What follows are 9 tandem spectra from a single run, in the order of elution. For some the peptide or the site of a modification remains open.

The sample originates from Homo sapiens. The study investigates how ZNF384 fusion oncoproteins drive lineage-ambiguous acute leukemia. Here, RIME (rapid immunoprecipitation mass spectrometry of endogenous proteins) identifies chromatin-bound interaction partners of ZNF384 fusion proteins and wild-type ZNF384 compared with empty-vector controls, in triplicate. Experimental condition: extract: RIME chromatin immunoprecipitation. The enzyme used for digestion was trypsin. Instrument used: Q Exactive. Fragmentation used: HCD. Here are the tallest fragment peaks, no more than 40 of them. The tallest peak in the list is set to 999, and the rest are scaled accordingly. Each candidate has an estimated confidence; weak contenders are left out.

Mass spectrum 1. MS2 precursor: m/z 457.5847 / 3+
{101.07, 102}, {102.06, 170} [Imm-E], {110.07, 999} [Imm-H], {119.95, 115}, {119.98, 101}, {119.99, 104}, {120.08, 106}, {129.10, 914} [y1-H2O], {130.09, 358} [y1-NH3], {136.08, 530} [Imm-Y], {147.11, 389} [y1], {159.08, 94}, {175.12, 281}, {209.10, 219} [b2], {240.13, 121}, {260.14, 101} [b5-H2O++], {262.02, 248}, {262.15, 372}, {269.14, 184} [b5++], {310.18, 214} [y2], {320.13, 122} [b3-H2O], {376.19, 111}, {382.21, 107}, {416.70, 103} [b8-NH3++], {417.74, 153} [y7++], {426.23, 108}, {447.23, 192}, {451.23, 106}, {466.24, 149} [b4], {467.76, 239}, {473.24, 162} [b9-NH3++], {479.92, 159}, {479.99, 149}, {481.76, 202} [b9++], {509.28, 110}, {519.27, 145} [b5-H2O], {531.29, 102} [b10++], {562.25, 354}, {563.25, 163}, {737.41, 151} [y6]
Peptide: HAEKAPTNIVYK (confident, 99%)
Elemental formula: C62H99N17O18 | Monoisotopic mass: 1369.7354 Da | Error: -2.3 ppm | Matched intensity: 61%

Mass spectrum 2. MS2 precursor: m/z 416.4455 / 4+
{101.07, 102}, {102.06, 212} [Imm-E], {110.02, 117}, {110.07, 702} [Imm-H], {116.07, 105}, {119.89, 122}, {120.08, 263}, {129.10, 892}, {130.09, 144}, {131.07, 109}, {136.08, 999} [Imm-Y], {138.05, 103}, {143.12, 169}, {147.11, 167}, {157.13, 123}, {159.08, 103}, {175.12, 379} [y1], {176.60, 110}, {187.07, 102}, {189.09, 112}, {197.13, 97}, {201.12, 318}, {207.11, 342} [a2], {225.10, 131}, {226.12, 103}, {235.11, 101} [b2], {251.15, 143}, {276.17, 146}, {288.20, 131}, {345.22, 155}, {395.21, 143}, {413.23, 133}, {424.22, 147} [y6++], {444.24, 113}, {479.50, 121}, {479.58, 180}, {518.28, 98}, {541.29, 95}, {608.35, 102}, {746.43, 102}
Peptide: AYTSETYLM(+15.99)KHM(+15.99)R (tentative, 45%); alternatively TVSEHGERDWM(+15.99)TAK (doubtful, 10%)

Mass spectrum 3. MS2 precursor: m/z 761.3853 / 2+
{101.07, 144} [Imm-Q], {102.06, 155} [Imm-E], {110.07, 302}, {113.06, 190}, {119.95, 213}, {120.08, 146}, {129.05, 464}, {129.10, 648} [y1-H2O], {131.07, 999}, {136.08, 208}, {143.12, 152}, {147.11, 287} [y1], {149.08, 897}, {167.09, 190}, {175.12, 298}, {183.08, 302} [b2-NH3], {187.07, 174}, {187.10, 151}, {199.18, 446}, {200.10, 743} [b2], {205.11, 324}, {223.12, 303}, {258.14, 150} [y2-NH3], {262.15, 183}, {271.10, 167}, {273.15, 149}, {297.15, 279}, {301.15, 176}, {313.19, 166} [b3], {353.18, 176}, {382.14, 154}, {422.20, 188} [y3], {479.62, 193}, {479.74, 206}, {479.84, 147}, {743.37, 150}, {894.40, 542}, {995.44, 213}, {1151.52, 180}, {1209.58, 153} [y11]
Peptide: AQLSSSLQEGVM(+15.99)QK (fairly confident, 90%)
Elemental formula: C62H108N18O24S | Monoisotopic mass: 1520.7505 Da | Error: +3.7 ppm | Matched intensity: 26%

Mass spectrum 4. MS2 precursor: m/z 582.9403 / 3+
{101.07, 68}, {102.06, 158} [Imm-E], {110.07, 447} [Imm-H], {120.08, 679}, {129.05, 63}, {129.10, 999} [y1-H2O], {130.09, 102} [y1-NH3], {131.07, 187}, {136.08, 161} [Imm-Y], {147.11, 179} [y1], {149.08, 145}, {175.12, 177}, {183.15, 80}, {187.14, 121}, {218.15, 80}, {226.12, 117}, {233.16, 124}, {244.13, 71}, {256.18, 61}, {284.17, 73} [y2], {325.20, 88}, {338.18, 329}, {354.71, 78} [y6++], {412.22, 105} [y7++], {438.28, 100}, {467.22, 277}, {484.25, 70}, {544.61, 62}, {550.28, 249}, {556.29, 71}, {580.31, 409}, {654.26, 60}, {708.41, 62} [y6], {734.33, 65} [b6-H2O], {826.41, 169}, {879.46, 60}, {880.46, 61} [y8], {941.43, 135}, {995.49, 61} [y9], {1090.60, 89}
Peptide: RETDYSDGDPLDVHK (fairly confident, 90%)
Elemental formula: C73H111N21O29 | Monoisotopic mass: 1745.7857 Da | Error: +7.7 ppm | Matched intensity: 38%

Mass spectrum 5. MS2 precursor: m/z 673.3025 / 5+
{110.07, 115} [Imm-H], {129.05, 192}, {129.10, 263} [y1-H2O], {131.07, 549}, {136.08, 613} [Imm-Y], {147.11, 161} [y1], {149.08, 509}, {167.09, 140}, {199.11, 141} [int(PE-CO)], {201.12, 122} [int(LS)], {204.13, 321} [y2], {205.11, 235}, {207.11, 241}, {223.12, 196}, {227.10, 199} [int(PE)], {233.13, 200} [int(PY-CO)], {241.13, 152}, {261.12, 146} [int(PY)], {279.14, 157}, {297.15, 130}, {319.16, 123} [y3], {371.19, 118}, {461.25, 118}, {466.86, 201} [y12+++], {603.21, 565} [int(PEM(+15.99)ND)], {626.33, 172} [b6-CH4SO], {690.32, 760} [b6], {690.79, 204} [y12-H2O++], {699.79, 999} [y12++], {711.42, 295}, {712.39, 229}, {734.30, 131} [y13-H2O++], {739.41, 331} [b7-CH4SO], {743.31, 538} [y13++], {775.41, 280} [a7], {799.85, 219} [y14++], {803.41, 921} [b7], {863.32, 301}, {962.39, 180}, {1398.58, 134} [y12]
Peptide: RM(+15.99)LESGLPEM(+15.99)NDPYVLSPEDDDDHQKDGK (fairly confident, 90%)
Elemental formula: C139H216N38O55S2 | Monoisotopic mass: 3361.4715 Da | Error: +1.4 ppm | Matched intensity: 68%

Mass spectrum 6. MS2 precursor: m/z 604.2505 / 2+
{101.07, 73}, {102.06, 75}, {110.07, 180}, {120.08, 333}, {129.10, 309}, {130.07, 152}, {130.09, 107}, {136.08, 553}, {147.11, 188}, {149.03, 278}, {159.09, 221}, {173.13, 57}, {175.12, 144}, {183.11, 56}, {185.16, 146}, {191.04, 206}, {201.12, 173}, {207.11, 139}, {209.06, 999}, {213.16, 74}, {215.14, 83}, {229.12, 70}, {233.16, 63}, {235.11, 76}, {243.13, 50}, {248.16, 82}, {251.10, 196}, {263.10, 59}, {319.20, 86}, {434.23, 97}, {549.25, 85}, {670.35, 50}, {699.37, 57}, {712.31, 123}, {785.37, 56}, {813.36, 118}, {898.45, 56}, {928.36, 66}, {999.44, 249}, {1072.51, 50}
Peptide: unknown

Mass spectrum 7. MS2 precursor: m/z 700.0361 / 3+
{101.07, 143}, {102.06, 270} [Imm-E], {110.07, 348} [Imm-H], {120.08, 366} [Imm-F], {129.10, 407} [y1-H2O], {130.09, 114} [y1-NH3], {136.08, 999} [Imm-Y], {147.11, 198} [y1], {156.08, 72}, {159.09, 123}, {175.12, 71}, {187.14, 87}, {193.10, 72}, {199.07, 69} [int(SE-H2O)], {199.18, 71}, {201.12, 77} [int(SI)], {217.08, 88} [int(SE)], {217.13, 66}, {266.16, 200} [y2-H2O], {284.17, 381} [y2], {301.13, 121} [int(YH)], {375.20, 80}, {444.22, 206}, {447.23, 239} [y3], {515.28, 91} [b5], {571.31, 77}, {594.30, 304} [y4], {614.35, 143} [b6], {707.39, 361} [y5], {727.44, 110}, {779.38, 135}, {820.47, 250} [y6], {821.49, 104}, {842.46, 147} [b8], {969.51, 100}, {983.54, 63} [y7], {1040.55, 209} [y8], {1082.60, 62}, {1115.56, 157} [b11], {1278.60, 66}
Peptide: ASIKDVLDSEGYLLFYHK (confident, 99%)
Elemental formula: C98H148N22O29 | Monoisotopic mass: 2097.0783 Da | Error: +3.9 ppm | Matched intensity: 77%

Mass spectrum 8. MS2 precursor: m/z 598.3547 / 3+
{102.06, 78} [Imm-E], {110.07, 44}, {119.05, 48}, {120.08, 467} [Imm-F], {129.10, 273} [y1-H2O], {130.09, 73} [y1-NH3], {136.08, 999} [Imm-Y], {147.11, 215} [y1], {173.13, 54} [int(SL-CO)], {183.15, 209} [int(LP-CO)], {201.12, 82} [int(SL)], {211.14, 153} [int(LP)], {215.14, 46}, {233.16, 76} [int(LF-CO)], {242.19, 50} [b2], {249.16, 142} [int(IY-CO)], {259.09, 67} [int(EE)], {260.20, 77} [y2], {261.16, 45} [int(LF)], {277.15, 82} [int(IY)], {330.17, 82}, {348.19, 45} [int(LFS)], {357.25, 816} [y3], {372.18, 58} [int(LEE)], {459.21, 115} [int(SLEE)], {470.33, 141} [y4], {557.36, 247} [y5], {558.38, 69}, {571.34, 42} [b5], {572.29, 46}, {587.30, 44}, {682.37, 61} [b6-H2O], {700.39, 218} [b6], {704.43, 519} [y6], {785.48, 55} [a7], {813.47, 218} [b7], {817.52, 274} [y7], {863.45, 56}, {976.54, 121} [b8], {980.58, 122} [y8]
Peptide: IKSLEEIYLFSLPIK (confident, 99%)
Elemental formula: C87H141N17O23 | Monoisotopic mass: 1792.0386 Da | Error: +2.0 ppm | Matched intensity: 93%

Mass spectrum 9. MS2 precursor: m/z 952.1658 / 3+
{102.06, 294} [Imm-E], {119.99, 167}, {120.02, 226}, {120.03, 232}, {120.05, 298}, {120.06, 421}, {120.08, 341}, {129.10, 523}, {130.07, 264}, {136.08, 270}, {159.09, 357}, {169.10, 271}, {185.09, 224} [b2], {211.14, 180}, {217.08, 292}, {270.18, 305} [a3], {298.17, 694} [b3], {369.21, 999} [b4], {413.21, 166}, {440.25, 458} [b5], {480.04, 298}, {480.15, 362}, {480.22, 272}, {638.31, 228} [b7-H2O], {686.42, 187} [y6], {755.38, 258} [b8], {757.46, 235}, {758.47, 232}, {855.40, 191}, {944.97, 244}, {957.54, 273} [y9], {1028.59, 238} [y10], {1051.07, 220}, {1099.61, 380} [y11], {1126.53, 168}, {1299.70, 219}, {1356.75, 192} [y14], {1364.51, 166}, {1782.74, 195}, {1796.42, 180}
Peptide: (+42.01)-AAIAASEVLVDSAEEGSLAAAAELAAQKR (fairly confident, 90%)
Elemental formula: C121H204N34O45 | Monoisotopic mass: 2853.4720 Da | Error: +1.3 ppm | Matched intensity: 40%